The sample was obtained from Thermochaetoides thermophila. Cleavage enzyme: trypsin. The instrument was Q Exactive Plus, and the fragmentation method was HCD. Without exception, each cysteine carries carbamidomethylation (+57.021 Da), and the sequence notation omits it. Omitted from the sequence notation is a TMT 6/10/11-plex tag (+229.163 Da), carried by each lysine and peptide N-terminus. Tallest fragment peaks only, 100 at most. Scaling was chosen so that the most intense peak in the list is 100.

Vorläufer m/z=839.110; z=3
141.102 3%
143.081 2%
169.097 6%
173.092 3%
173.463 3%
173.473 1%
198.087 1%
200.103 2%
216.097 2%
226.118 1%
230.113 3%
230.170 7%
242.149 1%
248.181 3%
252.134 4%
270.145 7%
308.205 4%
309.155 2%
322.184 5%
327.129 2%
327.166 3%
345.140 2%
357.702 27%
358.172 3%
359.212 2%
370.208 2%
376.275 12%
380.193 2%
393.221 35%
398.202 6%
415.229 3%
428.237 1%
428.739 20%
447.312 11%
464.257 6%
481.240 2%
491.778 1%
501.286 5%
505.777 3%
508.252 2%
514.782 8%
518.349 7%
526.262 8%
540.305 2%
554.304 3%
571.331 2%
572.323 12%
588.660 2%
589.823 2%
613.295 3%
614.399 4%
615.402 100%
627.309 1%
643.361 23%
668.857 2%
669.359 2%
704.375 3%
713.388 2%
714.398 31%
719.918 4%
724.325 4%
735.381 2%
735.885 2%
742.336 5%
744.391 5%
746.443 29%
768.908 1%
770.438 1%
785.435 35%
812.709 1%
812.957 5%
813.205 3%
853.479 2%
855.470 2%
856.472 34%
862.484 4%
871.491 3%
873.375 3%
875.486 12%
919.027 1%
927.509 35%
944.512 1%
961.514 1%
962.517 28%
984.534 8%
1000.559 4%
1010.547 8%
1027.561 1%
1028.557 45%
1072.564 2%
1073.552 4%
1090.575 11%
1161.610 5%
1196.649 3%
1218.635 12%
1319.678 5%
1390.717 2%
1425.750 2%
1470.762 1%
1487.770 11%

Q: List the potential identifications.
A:
- EAAAAAAAATPATGAQSEMPAAK, confident

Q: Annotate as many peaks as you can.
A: 141.102: internal-PA-CO, 143.081: internal-AA, 169.097: internal-PA, 173.092: internal-AT, 198.087: internal-QS-H2O, 200.103: internal-AQ, 216.097: internal-QS, 230.113: internal-ATG, 230.170: intact tag, 252.134: internal-ATP-H2O, 270.145: internal-ATP, 308.205: y4++, 327.129: internal-QSE-H2O, 327.166: internal-PATG, 345.140: internal-QSE, 358.172: internal-TGAQ, 359.212: b1, 376.275: y1, 398.202: internal-PATGA, 447.312: y2, 501.286: b3, 518.349: y3, 526.262: internal-PATGAQ, 572.323: b4, 615.402: y4, 643.361: b5, 714.398: b6, 735.381: y13-H2O++, 735.885: y13-H2O++ isotope, 744.391: y13++, 746.443: y5, 785.435: b7, 856.472: b8, 875.486: y6, 927.509: b9, 944.512: y7-H2O, 962.517: y7, 1000.559: a10, 1010.547: b10-H2O, 1028.557: b10, 1072.564: y8-H2O, 1073.552: y8-NH3, 1090.575: y8, 1161.610: y9, 1196.649: b12, 1218.635: y10, 1319.678: y11, 1390.717: y12, 1425.750: b15, 1487.770: y13

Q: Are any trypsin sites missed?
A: No, none.

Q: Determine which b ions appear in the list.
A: b1, b3, b4, b5, b6, b7, b8, b9, b10, b12 and b15.